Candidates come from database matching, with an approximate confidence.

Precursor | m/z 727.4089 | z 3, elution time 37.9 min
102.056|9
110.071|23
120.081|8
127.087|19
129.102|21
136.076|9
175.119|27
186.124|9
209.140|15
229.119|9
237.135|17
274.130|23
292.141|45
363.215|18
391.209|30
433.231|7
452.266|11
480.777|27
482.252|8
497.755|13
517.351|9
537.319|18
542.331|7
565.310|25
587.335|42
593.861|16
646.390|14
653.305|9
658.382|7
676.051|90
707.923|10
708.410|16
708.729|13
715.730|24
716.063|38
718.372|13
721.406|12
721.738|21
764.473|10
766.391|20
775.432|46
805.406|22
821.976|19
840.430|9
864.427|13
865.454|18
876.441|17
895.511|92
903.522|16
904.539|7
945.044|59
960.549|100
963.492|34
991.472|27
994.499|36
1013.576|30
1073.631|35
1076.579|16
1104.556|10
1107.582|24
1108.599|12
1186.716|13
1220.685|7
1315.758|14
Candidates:
1. GPHVFDIVELLGKEETIKR	0.99
PTMs: none | Elemental formula: C99H162N26O29 | Theoretical neutral mass: 2179.2001 Da | Precursor error: +2.2 ppm | Explained intensity: 72% | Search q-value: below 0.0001 | Observed mass: 2179.205 Da | Order taken from the database: G1-P2, T16-K18
Assigned peaks:
  102.06 imm E
  110.07 imm H
  120.08 imm F
  127.09 a2+
  175.12 y1+
  186.12 int(GK)
  209.14 int(HV-CO)
  229.12 int(DI)
  237.14 int(HV)
  274.13 b3-H2O+
  292.14 b3+
  363.22 a4+
  391.21 b4+
  433.23 b8++
  452.27 y7++
  480.78 y8++
  497.76 b9++
  517.35 y4+
  537.32 y9++
  593.86 y10++
  646.39 y5+
  653.31 b6+
  658.38 y11++
  676.05 y17+++
  707.92 y12++
  721.41 precursor-H2O+++
  721.74 precursor-NH3+++
  766.39 b7+
  775.43 y6+
  821.98 y14++
  865.45 b8+
  895.51 y15++
  903.52 y7+
  945.04 y16++
  960.55 y8+
  994.50 b9+
  1013.58 y17++
  1073.63 y9+
  1107.58 b10+
  1186.72 y10+
  1315.76 y11+

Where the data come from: Organisms in this study: Cellulophaga lytica and Pseudosulfitobacter pseudonitzschiae. The sample: material: cells from agar colonies; medium: RMAR agar (1.2% agar). Protease for the digest: trypsin. Fragmentation: HCD; instrument: Orbitrap Exploris 480.